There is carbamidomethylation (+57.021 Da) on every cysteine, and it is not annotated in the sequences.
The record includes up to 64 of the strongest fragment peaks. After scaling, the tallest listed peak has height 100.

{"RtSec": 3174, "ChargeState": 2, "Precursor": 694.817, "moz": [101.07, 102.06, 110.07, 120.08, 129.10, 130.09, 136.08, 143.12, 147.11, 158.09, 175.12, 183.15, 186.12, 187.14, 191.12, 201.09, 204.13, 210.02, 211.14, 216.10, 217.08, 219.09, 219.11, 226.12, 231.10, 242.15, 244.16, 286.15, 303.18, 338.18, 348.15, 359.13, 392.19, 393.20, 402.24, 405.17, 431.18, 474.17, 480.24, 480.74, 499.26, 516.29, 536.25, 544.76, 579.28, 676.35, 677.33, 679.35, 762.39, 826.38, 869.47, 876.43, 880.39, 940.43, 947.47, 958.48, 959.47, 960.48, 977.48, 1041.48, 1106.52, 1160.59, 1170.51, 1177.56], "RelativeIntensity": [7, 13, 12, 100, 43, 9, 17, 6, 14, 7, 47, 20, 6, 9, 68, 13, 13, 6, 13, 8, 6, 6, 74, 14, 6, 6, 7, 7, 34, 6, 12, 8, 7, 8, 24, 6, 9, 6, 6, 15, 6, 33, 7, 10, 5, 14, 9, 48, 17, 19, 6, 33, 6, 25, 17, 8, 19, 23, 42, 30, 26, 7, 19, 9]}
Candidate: FAETNM[+15.9949]YNVQR
Reliability: 99%
Modified residues: oxidation on M6
Share of listed intensity explained: 65%
Bond coverage: 9 of 10
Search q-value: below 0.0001
Species: Mus musculus
Ion assignments:
101.07 imm. Q
102.06 imm. E
120.08 imm. F
136.08 imm. Y
158.09 y1-NH3+
175.12 y1+
191.12 a2+
201.09 internal AE
216.10 internal TN
219.11 b2+
231.10 internal ET
286.15 y2-NH3+
303.18 y2+
348.15 b3+
402.24 y3+
499.26 y4-NH3+
516.29 y4+
679.35 y5+
762.39 y6-CH4SO+
826.38 y6+
876.43 y7-CH4SO+
940.43 y7+
977.48 y8-CH4SO+
1041.48 y8+
1106.52 y9-CH4SO+
1170.51 y9+
1177.56 y10-CH4SO+

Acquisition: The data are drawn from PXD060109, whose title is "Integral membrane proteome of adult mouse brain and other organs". Sample source (organism): Mus musculus. Conditions of this sample: genotype: wild type; material: kidney; extract: integral membrane fraction (carbonate-extracted); time: adult. Enzyme used for proteolysis: trypsin.